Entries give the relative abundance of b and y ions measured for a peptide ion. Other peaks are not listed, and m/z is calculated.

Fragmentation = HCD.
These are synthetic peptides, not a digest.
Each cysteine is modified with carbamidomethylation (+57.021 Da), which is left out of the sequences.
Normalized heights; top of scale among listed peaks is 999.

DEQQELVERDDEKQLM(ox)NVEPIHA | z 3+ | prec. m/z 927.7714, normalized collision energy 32
227.114 999 y(2)
245.077 170 b(2)
340.198 40 y(3)
373.135 150 b(3)
437.251 410 y(4)
501.194 100 b(4)
566.293 130 y(5)
630.237 130 b(5)
665.362 30 y(6)
743.321 60 b(6)
779.405 90 y(7)
871.895 210 b(14)²⁺
926.440 90 y(8)
928.437 380 b(15)²⁺
970.463 60 y(16)²⁺
971.432 50 b(8)
1019.997 70 y(17)²⁺
1039.524 70 y(9)
1058.976 60 b(17)²⁺
1076.539 50 y(18)²⁺
1141.060 100 y(19)²⁺
1173.032 120 b(19)²⁺
1242.560 80 b(10)
1278.100 60 b(21)²⁺
1357.587 80 b(11)
1486.629 60 b(12)

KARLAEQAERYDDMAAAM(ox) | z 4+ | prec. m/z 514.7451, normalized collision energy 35
166.053 999 y(1)
237.090 260 y(2)
308.127 20 y(3)
335.206 20 b(6)²⁺
399.235 20 b(7)²⁺
516.258 270 b(13)³⁺
559.939 30 b(14)³⁺
583.618 20 b(15)³⁺
669.404 20 b(6)
716.371 50 b(12)²⁺
773.884 519 b(13)²⁺
839.404 270 b(14)²⁺
874.923 270 b(15)²⁺
910.441 130 b(16)²⁺

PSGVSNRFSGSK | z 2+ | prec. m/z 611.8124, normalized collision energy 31
147.113 240 y(1)
185.092 320 b(2)
234.145 130 y(2)
242.114 340 b(3)
291.166 150 y(3)
341.182 280 b(4)
378.198 120 y(4)
398.209 20 y(7)²⁺
428.214 40 b(5)
441.725 40 y(8)²⁺
466.733 30 b(9)²⁺
491.259 30 y(9)²⁺
495.244 60 b(10)²⁺
519.770 539 y(10)²⁺
525.267 110 y(5)
538.760 110 b(11)²⁺
563.286 999 y(11)²⁺
681.368 50 y(6)
698.358 80 b(7)
795.411 140 y(7)
845.426 70 b(8)
882.443 789 y(8)
932.458 120 b(9)
981.511 110 y(9)
989.480 160 b(10)
1038.533 629 y(10)
1076.512 180 b(11)
1125.565 819 y(11)

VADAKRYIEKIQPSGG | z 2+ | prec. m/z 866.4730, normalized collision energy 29
171.113 20 b(2)
220.093 180 y(3)
286.140 50 b(3)
317.146 999 y(4)
445.204 190 y(5)
587.833 110 b(10)²⁺
641.373 40 b(6)
644.375 150 b(11)²⁺
686.383 80 y(7)
708.404 829 b(12)²⁺
723.907 220 y(13)²⁺
756.930 110 b(13)²⁺
781.420 30 y(14)²⁺
800.446 120 b(14)²⁺
804.436 20 b(7)
815.426 60 y(8)
816.939 40 y(15)²⁺
828.957 50 b(15)²⁺
917.520 80 b(8)
1046.563 140 b(9)
1174.658 230 b(10)
1287.742 330 b(11)
1415.801 659 b(12)

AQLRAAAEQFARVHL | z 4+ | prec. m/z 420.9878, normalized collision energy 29
132.102 180 y(1)
200.103 200 b(2)
235.148 30 b(4)²⁺
269.161 150 y(2)
270.666 20 b(5)²⁺
298.187 10 y(5)²⁺
306.185 30 b(6)²⁺
368.229 30 y(3)
371.722 80 y(6)²⁺
435.751 100 y(7)²⁺
456.921 120 y(12)³⁺
469.288 30 b(4)
494.616 999 y(13)³⁺
500.272 80 y(8)²⁺
524.330 70 y(4)
535.791 100 y(9)²⁺
537.302 380 y(14)³⁺
540.325 50 b(5)
571.309 30 y(10)²⁺
595.367 330 y(5)
606.828 40 y(11)²⁺
611.362 100 b(6)
657.357 90 b(12)²⁺
682.399 20 b(7)
684.878 70 y(12)²⁺
706.891 20 b(13)²⁺
741.420 80 y(13)²⁺
742.436 380 y(6)
870.494 90 y(7)
999.537 20 y(8)

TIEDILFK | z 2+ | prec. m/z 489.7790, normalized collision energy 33
147.113 140 y(1)
215.139 190 b(2)
294.181 430 y(2)
407.265 220 y(3)
520.349 170 y(4)
635.376 160 y(5)
764.419 999 y(6)
877.503 90 y(7)

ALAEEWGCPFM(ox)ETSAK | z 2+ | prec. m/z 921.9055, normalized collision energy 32
147.113 60 y(1)
185.128 529 b(2)
218.150 50 y(2)
256.166 320 b(3)
305.182 110 y(3)
385.208 190 b(4)
406.230 170 y(4)
463.718 50 y(8)²⁺
514.251 170 b(5)
535.272 160 y(5)
543.733 50 y(9)²⁺
665.284 60 y(11)²⁺
682.308 140 y(6)
700.330 90 b(6)
757.352 60 b(7)
829.376 50 y(7)
917.382 70 b(8)
926.429 999 y(8)
1086.459 250 y(9)
1143.481 899 y(10)
1329.560 440 y(11)
1458.603 140 y(12)
1587.645 40 y(13)
1658.682 30 y(14)

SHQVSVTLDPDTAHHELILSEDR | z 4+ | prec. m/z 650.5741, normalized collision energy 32
175.119 180 y(1)
225.098 180 b(2)
290.146 120 y(2)
310.156 30 y(5)²⁺
353.157 210 b(3)
370.190 70 b(7)²⁺
419.188 30 y(3)
452.225 200 b(4)
506.221 190 y(4)
539.257 160 b(5)
544.937 170 y(14)³⁺
556.291 90 y(9)²⁺
583.280 40 y(15)³⁺
619.305 250 y(5)
623.303 30 b(17)³⁺
624.820 130 y(10)²⁺
638.326 120 b(6)
660.339 60 y(11)²⁺
710.863 220 y(12)²⁺
732.389 110 y(6)
739.373 180 b(7)
768.376 150 y(13)²⁺
816.902 999 y(14)²⁺
845.473 120 y(7)
852.457 20 b(8)
874.416 240 y(15)²⁺
877.908 10 b(16)²⁺
930.958 90 y(16)²⁺
967.484 70 b(9)
974.515 140 y(8)
981.482 40 y(17)²⁺
1074.532 20 y(19)²⁺
1111.574 220 y(9)
1248.633 50 y(10)
1319.670 20 y(11)

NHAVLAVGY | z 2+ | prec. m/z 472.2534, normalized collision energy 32
182.081 949 y(1)
239.103 839 y(2)
252.109 310 b(2)
303.672 30 b(6)²⁺
323.146 519 b(3)
338.171 50 y(3)
422.215 509 b(4)
535.299 490 b(5)
606.336 999 b(6)
705.404 150 b(7)
762.426 80 b(8)

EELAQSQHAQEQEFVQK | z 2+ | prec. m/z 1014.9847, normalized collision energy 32
147.113 349 y(1)
259.092 999 b(2)
275.171 770 y(2)
372.177 530 b(3)
374.240 505 y(3)
443.214 253 b(4)
521.308 518 y(4)
571.272 169 b(5)
622.307 156 y(10)²⁺
626.284 108 b(11)²⁺
650.351 217 y(5)
658.304 132 b(6)
690.313 229 b(12)²⁺
729.852 132 y(12)²⁺
754.834 349 b(13)²⁺
778.409 144 y(6)
786.363 108 b(7)
793.882 96 y(13)²⁺
829.400 229 y(14)²⁺
877.903 72 b(15)²⁺
885.942 241 y(15)²⁺
907.452 217 y(7)
923.422 325 b(8)
994.459 313 b(9)
1035.510 277 y(8)
1106.548 578 y(9)
1122.517 373 b(10)
1243.607 638 y(10)
1251.560 349 b(11)
1371.665 108 y(11)
1379.619 205 b(12)
1458.697 349 y(12)
1508.661 349 b(13)
1586.756 72 y(13)
1655.730 205 b(14)
1657.793 60 y(14)
1754.798 229 b(15)